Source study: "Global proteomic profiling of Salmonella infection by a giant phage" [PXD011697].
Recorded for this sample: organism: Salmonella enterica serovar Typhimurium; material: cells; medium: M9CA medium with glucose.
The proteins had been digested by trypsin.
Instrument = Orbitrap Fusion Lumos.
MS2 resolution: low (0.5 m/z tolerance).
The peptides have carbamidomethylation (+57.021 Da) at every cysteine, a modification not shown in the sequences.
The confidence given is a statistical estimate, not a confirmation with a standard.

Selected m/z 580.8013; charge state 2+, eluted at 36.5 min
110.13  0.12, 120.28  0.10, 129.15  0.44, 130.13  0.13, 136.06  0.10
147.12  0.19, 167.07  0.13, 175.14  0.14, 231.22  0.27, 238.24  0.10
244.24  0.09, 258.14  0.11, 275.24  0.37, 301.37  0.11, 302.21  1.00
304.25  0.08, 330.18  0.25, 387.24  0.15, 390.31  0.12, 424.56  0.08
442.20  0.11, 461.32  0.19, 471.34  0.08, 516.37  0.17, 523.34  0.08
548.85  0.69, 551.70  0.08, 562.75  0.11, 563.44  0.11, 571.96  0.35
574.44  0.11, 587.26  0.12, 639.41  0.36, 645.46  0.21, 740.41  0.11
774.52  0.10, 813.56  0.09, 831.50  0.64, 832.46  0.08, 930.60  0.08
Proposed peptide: (ac)-MGVGEAIADKK
Confidence: 99%
Other possibilities: none
Mods: acetylation on the N-terminus | Molecular formula: C49H85N13O17S | Theoretical neutral mass: 1159.5907 Da | Share of listed intensity explained: 62% | Cleavages seen: 9 of 10
Peak identities:
a3 302.21
y8 831.50
y1-H2O 129.15
y2 275.24
precursor-H2O++ 571.96
b2 231.22
b3 330.18
y6 645.46
y4 461.32
y1 147.12
b5 516.37
b4 387.24
b6 587.26
y3 390.31
y5 574.44
y7 774.52
y8-H2O 813.56
y9 930.60
y8 isotope 832.46